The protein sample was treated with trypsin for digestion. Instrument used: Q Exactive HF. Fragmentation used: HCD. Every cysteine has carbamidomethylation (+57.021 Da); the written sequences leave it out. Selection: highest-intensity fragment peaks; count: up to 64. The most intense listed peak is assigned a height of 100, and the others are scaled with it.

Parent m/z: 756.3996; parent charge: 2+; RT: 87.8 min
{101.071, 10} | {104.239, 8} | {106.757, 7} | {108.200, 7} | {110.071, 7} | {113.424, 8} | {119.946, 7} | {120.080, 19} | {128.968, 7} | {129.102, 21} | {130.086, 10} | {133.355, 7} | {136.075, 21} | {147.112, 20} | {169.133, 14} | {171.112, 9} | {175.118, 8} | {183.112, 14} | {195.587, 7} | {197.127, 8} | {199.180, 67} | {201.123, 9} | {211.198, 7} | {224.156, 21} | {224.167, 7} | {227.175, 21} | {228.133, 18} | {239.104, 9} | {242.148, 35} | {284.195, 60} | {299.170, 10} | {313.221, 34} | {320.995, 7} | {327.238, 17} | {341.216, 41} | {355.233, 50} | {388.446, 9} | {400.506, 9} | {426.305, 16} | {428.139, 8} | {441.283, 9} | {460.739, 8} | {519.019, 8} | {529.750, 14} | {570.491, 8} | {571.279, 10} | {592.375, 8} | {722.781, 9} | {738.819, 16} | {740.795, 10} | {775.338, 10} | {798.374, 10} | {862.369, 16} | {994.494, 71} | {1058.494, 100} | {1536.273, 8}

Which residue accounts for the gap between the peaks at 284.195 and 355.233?
That is a gap of 71.038, so it matches alanine (A) (residue mass 71.037).

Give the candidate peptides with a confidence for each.
IIGAVPVSGM[Oxidation]NFYK [high]

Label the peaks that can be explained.
F immonium at 120.08; y1-18 at 129.10; y1-17 at 130.09; Y immonium at 136.08; y1 at 147.11; VP-28 internal at 169.13; IG internal at 171.11; VP internal at 197.13; a2 at 199.18; b2 at 227.18; GAV internal at 228.13; IGA internal at 242.15; b3 at 284.20; a4 at 327.24; IGAV internal at 341.22; b4 at 355.23; y9^2+ at 529.75; y4 at 571.28; y6 at 775.34; y7-64 at 798.37; y7 at 862.37; y9-64 at 994.49; y9 at 1058.49

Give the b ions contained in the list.
b2, b3 and b4.

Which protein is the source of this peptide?
Esterase/lipase/thioesterase family protein (ELT4, Q9FLL7, Arabidopsis thaliana), residues 485 to 498 (not unique: other genes encoding it, 3).

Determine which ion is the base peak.
At m/z 1058.494 the ion is y9, which denotes the last 9 residues (PVSGMNFYK), charge 1+.

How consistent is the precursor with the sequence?
Theory gives m/z 756.4000; the error is then -0.5 ppm.